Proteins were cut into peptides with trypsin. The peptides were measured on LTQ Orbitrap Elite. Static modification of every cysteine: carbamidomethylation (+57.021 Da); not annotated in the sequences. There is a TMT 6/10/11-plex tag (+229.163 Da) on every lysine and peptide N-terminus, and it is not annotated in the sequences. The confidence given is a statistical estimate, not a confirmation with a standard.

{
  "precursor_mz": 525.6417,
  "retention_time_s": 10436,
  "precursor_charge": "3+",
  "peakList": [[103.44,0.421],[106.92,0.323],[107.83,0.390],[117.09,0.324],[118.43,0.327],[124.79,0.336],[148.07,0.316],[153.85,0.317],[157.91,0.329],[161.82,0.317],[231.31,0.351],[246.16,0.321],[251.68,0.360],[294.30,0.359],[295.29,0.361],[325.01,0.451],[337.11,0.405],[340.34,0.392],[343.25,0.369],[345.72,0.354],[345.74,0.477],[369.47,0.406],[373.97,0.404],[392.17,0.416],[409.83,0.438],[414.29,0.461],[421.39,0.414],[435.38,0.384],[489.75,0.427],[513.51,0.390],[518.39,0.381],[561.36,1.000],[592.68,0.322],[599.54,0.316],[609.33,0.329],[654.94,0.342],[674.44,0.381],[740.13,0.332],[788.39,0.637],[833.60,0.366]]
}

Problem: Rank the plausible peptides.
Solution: IAFLLQEQDLR
Probability: 98%
Competing matches: none in contention

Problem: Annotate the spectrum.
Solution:
343.25: b1
414.29: b2
561.36: b3
674.44: b4
788.39: y6

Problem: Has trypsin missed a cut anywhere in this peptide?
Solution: No site was missed.

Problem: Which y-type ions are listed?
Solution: y6.